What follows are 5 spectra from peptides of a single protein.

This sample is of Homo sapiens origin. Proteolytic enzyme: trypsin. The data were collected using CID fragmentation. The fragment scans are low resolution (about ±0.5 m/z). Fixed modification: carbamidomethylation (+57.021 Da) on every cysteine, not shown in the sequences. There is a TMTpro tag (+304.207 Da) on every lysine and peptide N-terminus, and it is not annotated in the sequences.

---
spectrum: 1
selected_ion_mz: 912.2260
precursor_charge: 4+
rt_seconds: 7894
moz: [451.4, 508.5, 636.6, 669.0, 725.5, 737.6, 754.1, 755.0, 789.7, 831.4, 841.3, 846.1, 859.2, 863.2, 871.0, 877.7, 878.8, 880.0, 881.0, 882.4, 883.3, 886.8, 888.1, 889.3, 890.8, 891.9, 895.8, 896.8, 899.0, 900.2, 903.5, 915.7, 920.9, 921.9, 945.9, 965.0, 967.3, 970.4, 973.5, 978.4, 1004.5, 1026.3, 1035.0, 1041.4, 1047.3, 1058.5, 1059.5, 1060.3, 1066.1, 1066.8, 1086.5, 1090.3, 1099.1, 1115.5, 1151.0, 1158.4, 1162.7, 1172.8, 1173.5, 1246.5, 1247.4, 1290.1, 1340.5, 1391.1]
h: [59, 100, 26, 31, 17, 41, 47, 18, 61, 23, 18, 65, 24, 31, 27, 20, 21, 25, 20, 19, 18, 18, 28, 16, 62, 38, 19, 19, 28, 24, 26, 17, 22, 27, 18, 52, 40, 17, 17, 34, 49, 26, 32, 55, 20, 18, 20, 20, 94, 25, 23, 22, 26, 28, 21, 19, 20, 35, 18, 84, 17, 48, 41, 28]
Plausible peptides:
* LLCGECLGELGAIDPGRLDFSTTETQGK [almost certain]
Labelled peaks: {"451.4": "y(1)", "508.5": "y(2)", "636.6": "y(3)", "737.6": "y(4)", "877.7": "b(5)", "903.5": "b(14)^2", "967.3": "y(24)^3", "978.4": "y(15)^2", "1026.3": "y(16)-H2O^2", "1035.0": "y(16)^2", "1058.5": "b(17)^2", "1090.3": "y(18)-H2O^2", "1099.1": "y(18)^2", "1115.5": "b(18)^2", "1172.8": "b(19)^2", "1246.5": "b(20)^2", "1290.1": "b(21)^2", "1340.5": "b(22)^2", "1391.1": "b(23)^2"}

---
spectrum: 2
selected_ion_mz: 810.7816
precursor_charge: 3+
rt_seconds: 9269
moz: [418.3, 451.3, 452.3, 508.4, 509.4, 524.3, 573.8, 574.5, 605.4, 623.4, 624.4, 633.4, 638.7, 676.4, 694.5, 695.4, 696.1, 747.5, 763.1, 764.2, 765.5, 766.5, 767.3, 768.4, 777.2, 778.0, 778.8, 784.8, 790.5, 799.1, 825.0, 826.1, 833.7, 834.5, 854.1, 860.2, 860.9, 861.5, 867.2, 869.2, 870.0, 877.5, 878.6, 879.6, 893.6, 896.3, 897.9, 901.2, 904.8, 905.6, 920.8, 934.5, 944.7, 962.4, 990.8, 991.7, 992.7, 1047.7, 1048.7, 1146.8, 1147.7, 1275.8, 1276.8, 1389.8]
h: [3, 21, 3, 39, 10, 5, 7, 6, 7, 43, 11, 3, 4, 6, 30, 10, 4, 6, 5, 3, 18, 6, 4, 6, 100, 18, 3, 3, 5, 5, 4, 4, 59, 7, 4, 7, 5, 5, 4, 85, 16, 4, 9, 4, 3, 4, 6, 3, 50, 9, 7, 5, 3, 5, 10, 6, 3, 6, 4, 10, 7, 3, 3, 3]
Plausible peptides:
* LSQWDLVENYLAADGK [almost certain]
Labelled peaks: {"418.3": "b(1)", "451.3": "y(1)", "452.3": "y(1) M+1", "508.4": "y(2)", "509.4": "y(2) M+1", "623.4": "y(3)", "624.4": "y(3) M+1", "633.4": "b(3)", "676.4": "y(4)-H2O", "694.5": "y(4)", "747.5": "y(5)-H2O", "765.5": "y(5)", "766.5": "y(5) M+1", "777.2": "b(10)^2", "833.7": "b(11)^2", "861.5": "y(6)-NH3", "869.2": "b(12)^2", "878.6": "y(6)", "879.6": "y(6) M+1", "904.8": "b(13)^2", "934.5": "b(5)", "990.8": "b(15)^2", "1047.7": "b(6)", "1048.7": "b(6) M+1", "1146.8": "b(7)", "1147.7": "b(7) M+1", "1275.8": "b(8)", "1276.8": "b(8) M+1", "1389.8": "b(9)"}

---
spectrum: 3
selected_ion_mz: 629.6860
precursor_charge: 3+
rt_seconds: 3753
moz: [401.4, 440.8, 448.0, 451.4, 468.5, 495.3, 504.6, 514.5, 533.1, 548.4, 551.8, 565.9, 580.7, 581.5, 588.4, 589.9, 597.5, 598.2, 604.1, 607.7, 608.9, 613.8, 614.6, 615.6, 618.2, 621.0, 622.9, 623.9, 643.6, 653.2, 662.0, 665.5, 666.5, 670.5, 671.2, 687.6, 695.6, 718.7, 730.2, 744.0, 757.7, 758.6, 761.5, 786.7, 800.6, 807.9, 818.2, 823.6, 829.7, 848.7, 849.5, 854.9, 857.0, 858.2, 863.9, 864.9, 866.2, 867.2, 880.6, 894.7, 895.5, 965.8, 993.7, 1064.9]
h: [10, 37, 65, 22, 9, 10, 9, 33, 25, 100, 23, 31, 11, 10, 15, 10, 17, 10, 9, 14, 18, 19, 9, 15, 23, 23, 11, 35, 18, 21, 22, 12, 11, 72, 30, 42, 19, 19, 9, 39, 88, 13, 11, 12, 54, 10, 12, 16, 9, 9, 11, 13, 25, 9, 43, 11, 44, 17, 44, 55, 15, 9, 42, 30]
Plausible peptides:
* QDFQGLHNELLLR [almost certain]
Labelled peaks: {"401.4": "y(3)", "448.0": "y(7)^2", "504.6": "y(8)^2", "514.5": "y(4)", "533.1": "y(9)^2", "548.4": "b(2)", "565.9": "b(7)^2", "623.9": "prec-H2O^3", "643.6": "y(5)", "670.5": "y(11)^2", "687.6": "b(9)^2", "695.6": "b(3)", "744.0": "b(10)^2", "757.7": "y(6)", "758.6": "y(6) M+1", "800.6": "b(11)^2", "823.6": "b(4)", "880.6": "b(5)", "894.7": "y(7)", "993.7": "b(6)"}

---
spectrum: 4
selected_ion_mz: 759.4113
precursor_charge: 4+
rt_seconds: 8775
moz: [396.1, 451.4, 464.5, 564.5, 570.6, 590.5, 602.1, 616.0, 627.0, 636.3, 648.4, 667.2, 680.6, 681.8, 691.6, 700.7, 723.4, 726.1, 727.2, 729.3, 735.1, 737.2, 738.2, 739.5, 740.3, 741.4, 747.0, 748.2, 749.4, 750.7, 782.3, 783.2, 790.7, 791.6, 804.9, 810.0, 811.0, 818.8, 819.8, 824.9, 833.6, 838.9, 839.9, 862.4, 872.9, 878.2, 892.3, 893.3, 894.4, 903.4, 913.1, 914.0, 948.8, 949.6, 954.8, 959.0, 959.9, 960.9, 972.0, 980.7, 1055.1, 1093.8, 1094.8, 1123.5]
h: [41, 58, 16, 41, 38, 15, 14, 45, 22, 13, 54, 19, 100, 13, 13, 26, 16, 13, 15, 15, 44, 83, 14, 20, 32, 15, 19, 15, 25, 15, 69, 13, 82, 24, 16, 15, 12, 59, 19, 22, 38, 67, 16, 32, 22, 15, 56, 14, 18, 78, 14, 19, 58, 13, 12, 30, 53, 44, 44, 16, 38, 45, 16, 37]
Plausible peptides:
* DAVQDFLHEIYFLPDHPELK [almost certain]
Labelled peaks: {"396.1": "y(4)^2", "451.4": "y(1)", "464.5": "y(5)^2", "564.5": "y(2)", "570.6": "y(7)^2", "590.5": "b(3)", "616.0": "b(8)^2", "627.0": "y(8)^2", "648.4": "y(13)^3", "680.6": "b(9)^2", "735.1": "y(15)^3", "737.2": "b(10)^2", "782.3": "y(10)^2", "790.7": "y(4)", "791.6": "y(4) M+1", "818.8": "b(11)^2", "833.6": "b(5)", "838.9": "y(11)^2", "862.4": "b(19)^3", "872.9": "y(19)^3", "892.3": "b(12)^2", "903.4": "y(12)^2", "948.8": "b(13)^2", "972.0": "y(13)^2", "980.7": "b(6)", "1093.8": "b(7)", "1094.8": "b(7) M+1", "1123.5": "b(16)^2"}

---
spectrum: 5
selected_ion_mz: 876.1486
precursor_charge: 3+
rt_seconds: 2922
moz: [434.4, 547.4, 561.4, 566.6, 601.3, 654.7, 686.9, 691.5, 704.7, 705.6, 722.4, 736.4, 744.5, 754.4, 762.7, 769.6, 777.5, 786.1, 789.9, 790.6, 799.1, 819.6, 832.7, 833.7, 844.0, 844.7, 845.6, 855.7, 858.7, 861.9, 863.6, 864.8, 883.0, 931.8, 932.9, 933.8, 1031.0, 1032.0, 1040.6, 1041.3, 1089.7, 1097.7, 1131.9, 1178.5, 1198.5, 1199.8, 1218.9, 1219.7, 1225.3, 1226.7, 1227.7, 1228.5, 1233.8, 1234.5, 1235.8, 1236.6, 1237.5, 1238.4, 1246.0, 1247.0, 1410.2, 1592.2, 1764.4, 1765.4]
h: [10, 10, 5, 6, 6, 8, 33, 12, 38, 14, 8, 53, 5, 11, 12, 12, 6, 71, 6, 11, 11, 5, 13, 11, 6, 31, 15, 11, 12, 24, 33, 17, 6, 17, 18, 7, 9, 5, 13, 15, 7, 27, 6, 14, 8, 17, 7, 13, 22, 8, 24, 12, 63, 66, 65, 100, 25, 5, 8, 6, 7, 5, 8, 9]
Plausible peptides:
* ELGSATPEEYNTVVQKPR [almost certain]
Labelled peaks: {"434.4": "b(1)", "547.4": "b(2)", "566.6": "y(7)^2", "691.5": "b(4) or b(10)^2", "704.7": "y(3)", "705.6": "y(3) M+1", "744.5": "b(5)-H2O", "762.7": "b(5)", "769.6": "y(10)^2", "789.9": "b(12)-H2O^2", "799.1": "b(12)^2", "832.7": "y(4)", "863.6": "b(6)", "864.8": "b(6) M+1", "883.0": "y(12)^2", "931.8": "y(5)", "1031.0": "y(6)", "1032.0": "y(6) M+1", "1040.6": "y(16)^2", "1089.7": "b(8)", "1131.9": "y(7)", "1178.5": "b(16)^2", "1218.9": "b(9)", "1226.7": "b(17)^2", "1246.0": "y(8)", "1247.0": "y(8) M+1", "1764.4": "y(12)", "1765.4": "y(12) M+1"}

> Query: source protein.
Serine/threonine-protein kinase ATR (ATR, Q13535).